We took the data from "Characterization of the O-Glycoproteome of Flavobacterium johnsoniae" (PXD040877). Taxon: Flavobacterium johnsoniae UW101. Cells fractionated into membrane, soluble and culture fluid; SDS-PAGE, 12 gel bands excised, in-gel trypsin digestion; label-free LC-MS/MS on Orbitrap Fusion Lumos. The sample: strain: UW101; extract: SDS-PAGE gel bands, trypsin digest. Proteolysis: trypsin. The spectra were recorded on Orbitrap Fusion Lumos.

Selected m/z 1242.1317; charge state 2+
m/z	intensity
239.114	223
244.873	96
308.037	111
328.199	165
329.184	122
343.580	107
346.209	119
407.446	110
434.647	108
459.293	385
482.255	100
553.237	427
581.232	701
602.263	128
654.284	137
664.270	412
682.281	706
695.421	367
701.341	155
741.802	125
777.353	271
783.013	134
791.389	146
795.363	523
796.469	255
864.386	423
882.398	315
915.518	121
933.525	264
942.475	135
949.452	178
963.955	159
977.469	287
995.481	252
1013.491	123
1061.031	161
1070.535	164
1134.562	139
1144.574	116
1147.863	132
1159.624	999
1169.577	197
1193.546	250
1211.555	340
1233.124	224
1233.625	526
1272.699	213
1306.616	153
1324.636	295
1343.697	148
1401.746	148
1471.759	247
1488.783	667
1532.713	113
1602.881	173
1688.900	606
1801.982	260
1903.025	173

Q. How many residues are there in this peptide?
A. It has 23 residues.

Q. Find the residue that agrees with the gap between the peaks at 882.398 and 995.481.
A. The separation is 113.083, consistent with leucine or isoleucine (L/I) at residue mass 113.084.

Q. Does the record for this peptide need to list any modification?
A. No modifications to list.

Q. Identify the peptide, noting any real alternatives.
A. GGEEAHTLSISELPEHTHVLQAK
How sure: 0.99

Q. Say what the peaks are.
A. 346.209 is y3 +QAK, 459.293 is y4 +L, 695.421 is y6 +HV, 796.469 is y7 +T, 933.525 is y8 +H, 1159.624 is y10 +PE, 1272.699 is y11 +L, 1401.746 is y12 +E, 1488.783 is y13 +S, 1688.900 is y15 +SI, 1801.982 is y16 +L, 1903.025 is y17 +T, 581.232 is b6, 682.281 is b7 +T, 795.363 is b8 +L, 882.398 is b9 +S, 995.481 is b10 +I, 1211.555 is b12 +SE, 1324.636 is b13 +L, 328.199 is y3-H2O, 329.184 is y3-NH3, 915.518 is y8-H2O, 1471.759 is y13-NH3, 664.270 is b7-H2O, 777.353 is b8-H2O, 864.386 is b9-H2O, 977.469 is b10-H2O, 1193.546 is b12-H2O, 1532.713 is b15-H2O, 553.237 is a6, 654.284 is a7, 1233.124 is prec-H2O^2, 1233.625 is prec-NH3^2, 239.114 is internal HT, 701.341 is internal PEHTHV

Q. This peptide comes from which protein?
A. Phage Tail Collar domain protein (Fjoh_2682, A5FGG5), residues 76 to 98.

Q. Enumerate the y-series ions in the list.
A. y3, y4, y6, y7, y8, y10, y11, y12, y13, y15, y16 and y17.

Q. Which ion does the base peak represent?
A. At m/z 1159.624: y10, corresponding to the last 10 residues (PEHTHVLQAK), charge 1+.

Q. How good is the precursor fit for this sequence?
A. Error +1.5 ppm vs. calculated m/z 1242.1299.